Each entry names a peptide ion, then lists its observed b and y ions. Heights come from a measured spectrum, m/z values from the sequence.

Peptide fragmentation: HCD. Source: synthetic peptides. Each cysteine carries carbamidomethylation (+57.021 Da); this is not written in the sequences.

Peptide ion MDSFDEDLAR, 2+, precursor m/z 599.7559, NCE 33
175.119/28 "y1"
246.156/7 "y2"
247.075/46 "b2"
334.107/18 "b3"
359.240/29 "y3"
474.267/20 "y4"
603.310/46 "y5"
718.337/94 "y6"
865.405/40 "y7"
952.437/100 "y8"
1067.464/73 "y9"

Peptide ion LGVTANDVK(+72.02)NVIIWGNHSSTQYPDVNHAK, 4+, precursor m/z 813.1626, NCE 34
147.113/12 "y1"
171.113/14 "b2"
218.150/7 "y2"
270.181/11 "b3"
355.209/18 "y3"
371.229/11 "b4"
390.704/28 "y7(2+)"
442.266/6 "b5"
469.252/14 "y4"
472.235/5 "y8(2+)"
485.764/4 "b9(2+)"
568.320/24 "y5"
592.320/12 "b11(2+)"
671.336/13 "b7"
683.347/15 "y6"
742.350/8 "y13(2+)"
770.404/13 "b8"
780.400/100 "y7"
799.371/6 "y14(2+)"
827.882/14 "y15(2+)"
920.922/30 "y16(2+)"
943.463/16 "y8"
970.520/10 "b9"
977.464/32 "y17(2+)"
1034.006/23 "y18(2+)"
1071.522/5 "y9"
1083.540/4 "y19(2+)"
1084.563/21 "b10"
1140.561/9 "y20(2+)"
1172.569/7 "y10"
1183.632/20 "b11"
1240.620/5 "y21(2+)"
1259.601/10 "y11"
1296.716/4 "b12"
1346.634/19 "y12"
1347.667/15 "y23(2+)"
1654.757/5 "y15"

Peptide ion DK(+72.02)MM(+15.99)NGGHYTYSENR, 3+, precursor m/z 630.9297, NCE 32
175.119/16 "y1"
253.122/5 "y4(2+)"
289.162/41 "y2"
316.150/100 "b2"
334.654/1 "y5(2+)"
385.177/1 "y6(2+)"
418.204/7 "y3"
447.191/13 "b3"
480.189/4 "b8(2+)"
505.237/30 "y4"
535.239/15 "y8(2+)"
561.721/1 "b9(2+)"
563.749/5 "y9(2+)"
592.260/24 "y10(2+)"
594.226/3 "b4"
612.245/3 "b10(2+)"
649.281/36 "y11(2+)"
668.300/37 "y5"
708.269/2 "b5"
722.799/36 "y12(2+)"
737.292/1 "b12(2+)"
765.291/1 "b6"
769.348/63 "y6"
788.319/52 "y13(2+)"
822.312/1 "b7"
888.377/1 "y14(2+)"
932.411/53 "y7"
959.371/1 "b8"
1069.470/10 "y8"
1122.434/1 "b9"
1126.491/9 "y9"
1183.513/7 "y10"
1223.482/1 "b10"
1297.556/8 "y11"

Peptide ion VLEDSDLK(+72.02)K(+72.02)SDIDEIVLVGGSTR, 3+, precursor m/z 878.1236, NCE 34
175.119/11 "y1"
213.160/19 "b2"
276.167/3 "y2"
342.202/4 "b3"
363.199/5 "y3"
420.220/26 "y4"
457.229/6 "b4"
477.242/100 "y5"
544.261/3 "b5"
576.310/69 "y6"
586.806/4 "b9(2+)"
659.288/11 "b6"
687.835/2 "b11(2+)"
689.394/70 "y7"
744.377/7 "b12(2+)"
772.372/14 "b7"
788.462/69 "y8"
801.891/1 "b13(2+)"
866.412/2 "b14(2+)"
901.547/18 "y9"
972.488/24 "b8"
1030.589/11 "y10"
1145.616/25 "y11"
1172.604/16 "b9"
1258.700/4 "y12"
1259.637/3 "b10"
1373.727/4 "y13"
1374.663/11 "b11"
1460.759/7 "y14"
1487.748/4 "b12"
1602.775/2 "b13"
1660.875/2 "y15"
1731.817/5 "b14"

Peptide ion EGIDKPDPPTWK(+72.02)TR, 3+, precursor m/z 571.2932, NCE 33
175.119/36 "y1"
187.071/7 "b2"
276.167/25 "y2"
300.155/2 "b3"
331.685/6 "y4(2+)"
415.182/3 "b4"
430.735/28 "y6(2+)"
476.283/58 "y3"
479.261/56 "y7(2+)"
543.277/2 "b5"
585.301/4 "y9(2+)"
640.330/4 "b6"
662.362/97 "y4"
755.357/20 "b7"
763.404/96 "y12(2+)"
763.410/96 "y5"
791.915/4 "y13(2+)"
852.410/8 "b8"
860.462/100 "y6"
957.515/57 "y7"
1169.595/9 "y9"

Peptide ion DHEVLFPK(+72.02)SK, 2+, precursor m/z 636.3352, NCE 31
147.113/19 "y1"
234.145/13 "y2"
253.093/100 "b2"
382.136/63 "b3"
396.237/1 "y6(2+)"
434.261/10 "y3"
481.204/33 "b4"
519.766/3 "b8(2+)"
531.314/71 "y4"
563.282/4 "b9(2+)"
578.822/20 "y9(2+)"
594.288/17 "b5"
678.382/31 "y5"
741.357/12 "b6"
791.466/23 "y6"
838.409/1 "b7"
890.535/30 "y7"
1019.577/18 "y8"
1038.526/2 "b8"
1156.636/1 "y9"

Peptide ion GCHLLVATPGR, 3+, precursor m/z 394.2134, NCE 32
165.100/37 "y3(2+)"
175.119/84 "y1"
178.063/1 "b3(2+)"
215.624/4 "y4(2+)"
218.059/1 "b2"
232.140/13 "y2"
291.147/1 "b5(2+)"
329.193/100 "y3"
340.681/3 "b6(2+)"
355.118/15 "b3"
357.219/1 "y7(2+)"
430.241/30 "y4"
468.202/40 "b4"
475.250/1 "b9(2+)"
501.278/52 "y5"
581.286/31 "b5"
600.346/11 "y6"
680.355/13 "b6"
713.430/1 "y7"
751.392/13 "b7"

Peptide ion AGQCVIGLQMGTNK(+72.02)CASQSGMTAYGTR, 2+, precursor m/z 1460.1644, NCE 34
129.066/12 "b2"
175.119/39 "y1"
257.124/62 "b3"
276.167/15 "y2"
333.188/63 "y3"
496.251/60 "y4"
567.289/51 "y5"
668.336/52 "y6"
686.329/18 "b7"
856.398/40 "y8"
943.430/100 "y9"
1071.489/42 "y10"
1158.521/79 "y11"
1229.558/53 "y12"
1861.817/13 "y17"

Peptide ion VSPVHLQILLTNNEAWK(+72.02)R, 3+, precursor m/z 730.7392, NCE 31
175.119/100 "y1"
187.108/24 "b2"
284.160/13 "b3"
317.190/2 "b6(2+)"
375.235/21 "y2"
381.219/22 "b7(2+)"
383.229/1 "b4"
437.761/14 "b8(2+)"
494.303/11 "b9(2+)"
495.244/3 "y7(2+)"
520.288/32 "b5"
550.845/3 "b10(2+)"
561.314/58 "y3"
602.309/18 "y9(2+)"
632.351/96 "y4"
658.390/4 "b12(2+)"
715.394/4 "y11(2+)"
715.412/4 "b13(2+)"
874.515/47 "b8"
875.437/85 "y6"
987.599/51 "b9"
1090.528/29 "y8"
1100.683/23 "b10"
1201.730/14 "b11"
1203.612/10 "y9"

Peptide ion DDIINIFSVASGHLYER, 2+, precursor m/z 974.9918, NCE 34
175.119/13 "y1"
231.061/12 "b2"
304.162/3 "y2"
344.145/62 "b3"
457.229/18 "b4"
467.225/8 "y3"
571.272/15 "b5"
580.309/7 "y4"
633.317/3 "y11(2+)"
684.356/13 "b6"
689.859/1 "y12(2+)"
717.368/5 "y5"
746.881/1 "y13(2+)"
774.389/11 "y6"
831.425/1 "b7"
861.421/21 "y7"
918.457/2 "b8"
932.458/44 "y8"
1031.527/22 "y9"
1118.559/57 "y10"
1265.627/100 "y11"
1378.711/21 "y12"
1492.754/38 "y13"
1605.838/7 "y14"

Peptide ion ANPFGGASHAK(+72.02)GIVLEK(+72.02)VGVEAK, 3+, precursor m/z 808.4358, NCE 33
147.113/21 "y1"
186.087/59 "b2"
218.150/40 "y2"
283.140/12 "b3"
347.193/38 "y3"
401.737/4 "y7(2+)"
430.208/7 "b4"
446.261/16 "y4"
466.258/4 "y8(2+)"
487.230/2 "b5"
503.282/98 "y5"
522.800/6 "y9(2+)"
555.770/2 "b11(2+)"
584.281/2 "b12(2+)"
602.351/65 "y6"
615.289/1 "b7"
640.823/4 "b13(2+)"
746.899/1 "b15(2+)"
802.467/60 "y7"
839.379/2 "b9"
861.493/14 "y15(2+)"
905.009/8 "y16(2+)"
910.417/5 "b10"
931.509/76 "y8"
940.528/2 "y17(2+)"
969.039/13 "y18(2+)"
997.549/89 "y19(2+)"
1044.594/100 "y9"
1071.084/60 "y20(2+)"
1110.533/7 "b11"
1119.610/67 "y21(2+)"
1143.662/59 "y10"
1167.554/11 "b12"
1176.632/2 "y22(2+)"
1256.746/8 "y11"
1280.638/9 "b13"
1313.767/43 "y12"
1379.707/6 "b14"
1492.791/5 "b15"
1513.884/19 "y13"
1584.921/17 "y14"
1621.833/5 "b16"
1721.980/3 "y15"

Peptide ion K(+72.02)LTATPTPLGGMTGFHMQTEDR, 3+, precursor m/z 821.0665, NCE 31
175.119/36 "y1"
290.146/18 "y2"
314.207/59 "b2"
415.255/42 "b3"
419.188/5 "y3"
486.292/7 "b4"
498.292/3 "b9(2+)"
520.236/22 "y4"
532.235/3 "y8(2+)"
555.314/1 "b11(2+)"
560.746/1 "y9(2+)"
587.340/11 "b5"
611.269/7 "y10(2+)"
648.295/12 "y5"
684.393/2 "b6"
705.300/10 "y12(2+)"
733.811/14 "y13(2+)"
779.335/19 "y6"
838.880/100 "y15(2+)"
889.403/14 "y16(2+)"
916.394/17 "y7"
937.930/43 "y17(2+)"
988.454/20 "y18(2+)"
1023.972/3 "y19(2+)"
1063.463/5 "y8"
1074.496/6 "y20(2+)"
1120.484/14 "y9"
1131.038/7 "y21(2+)"
1221.532/12 "y10"
1240.661/2 "b12"
1352.572/3 "y11"
1409.594/9 "y12"
1466.615/9 "y13"
1676.752/6 "y15"

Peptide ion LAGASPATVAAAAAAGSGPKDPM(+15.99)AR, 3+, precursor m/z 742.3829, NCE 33
175.119/61 "y1"
185.128/27 "b2"
242.150/28 "b3"
246.156/8 "y2"
313.187/9 "b4"
400.219/11 "b5"
490.244/100 "y4"
605.271/29 "y5"
669.357/11 "b8"
768.425/11 "b9"
829.420/22 "y18(2+)"
839.462/18 "b10"
868.452/11 "b21(2+)"
910.499/26 "b11"
981.536/14 "b12"
1052.573/4 "b13"

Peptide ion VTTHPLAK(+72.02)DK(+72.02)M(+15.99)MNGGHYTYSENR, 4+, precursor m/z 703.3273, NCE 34
175.119/40 "y1"
201.123/61 "b2"
289.162/44 "y2"
325.187/3 "b6(2+)"
418.204/10 "y3"
439.230/40 "b4"
505.237/48 "y4"
518.277/6 "b9(2+)"
535.239/20 "y8(2+)"
536.283/7 "b5"
563.749/8 "y9(2+)"
592.260/26 "y10(2+)"
592.587/11 "y14(3+)"
618.335/9 "b10(2+)"
649.281/39 "y11(2+)"
649.367/20 "b6"
668.300/53 "y5"
691.853/5 "b11(2+)"
714.802/67 "y12(2+)"
720.404/36 "b7"
769.348/100 "y6"
769.358/100 "b19(3+)"
788.319/30 "y13(2+)"
841.382/7 "b21(3+)"
888.377/14 "y14(2+)"
904.411/7 "y22(3+)"
920.520/22 "b8"
932.411/92 "y7"
945.891/13 "y15(2+)"
1035.547/44 "b9"
1069.470/22 "y8"
1126.491/13 "y9"
1138.010/3 "y18(2+)"
1183.513/29 "y10"
1186.536/8 "y19(2+)"
1235.663/9 "b10"
1297.556/29 "y11"
1382.698/3 "b11"
1428.596/12 "y12"